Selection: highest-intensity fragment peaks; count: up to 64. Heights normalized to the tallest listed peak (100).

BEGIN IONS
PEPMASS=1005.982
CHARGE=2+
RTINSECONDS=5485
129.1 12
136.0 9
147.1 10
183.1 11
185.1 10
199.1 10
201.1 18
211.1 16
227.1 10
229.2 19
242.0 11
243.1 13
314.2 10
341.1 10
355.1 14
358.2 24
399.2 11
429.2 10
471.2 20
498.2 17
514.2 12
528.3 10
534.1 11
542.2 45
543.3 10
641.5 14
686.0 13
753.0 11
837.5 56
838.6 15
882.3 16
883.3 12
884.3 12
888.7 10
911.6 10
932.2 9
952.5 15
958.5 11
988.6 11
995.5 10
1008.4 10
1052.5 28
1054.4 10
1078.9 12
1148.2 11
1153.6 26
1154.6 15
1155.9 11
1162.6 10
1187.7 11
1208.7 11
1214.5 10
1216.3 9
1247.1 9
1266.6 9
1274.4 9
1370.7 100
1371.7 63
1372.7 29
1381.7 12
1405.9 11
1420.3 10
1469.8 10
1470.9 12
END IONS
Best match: LLQFQDLTGIESMEQCR 0.90
Elemental formula: C85H139N23O29S2
Calculated monoisotopic mass: 2009.9550 Da
Cleavages seen: 8 of 16
From protein: FAS-associated factor 2 (Faf2, Q3TDN2)
Order not fixed by the main ion series: F4-Q5, E11-R17
Ions assigned: 199.1 a2; 227.1 b2; 355.1 b3; 498.2 y8²⁺; 882.3 y7; 995.5 y8; 1052.5 y9; 1153.6 y10; 1154.6 y10 iso1; 1266.6 y11; 1381.7 y12

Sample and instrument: Taxon: Mus musculus. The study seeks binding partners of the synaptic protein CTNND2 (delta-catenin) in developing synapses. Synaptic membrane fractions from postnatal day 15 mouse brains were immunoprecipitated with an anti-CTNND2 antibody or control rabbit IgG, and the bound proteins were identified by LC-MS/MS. Conditions of this sample: strain: Swiss; material: brain synaptic membrane fraction; time: postnatal day 15. Enzyme used for proteolysis: trypsin. MS2 spectra: HCD, acquired on Orbitrap Fusion. Expect fragment mass errors of up to 0.5 m/z.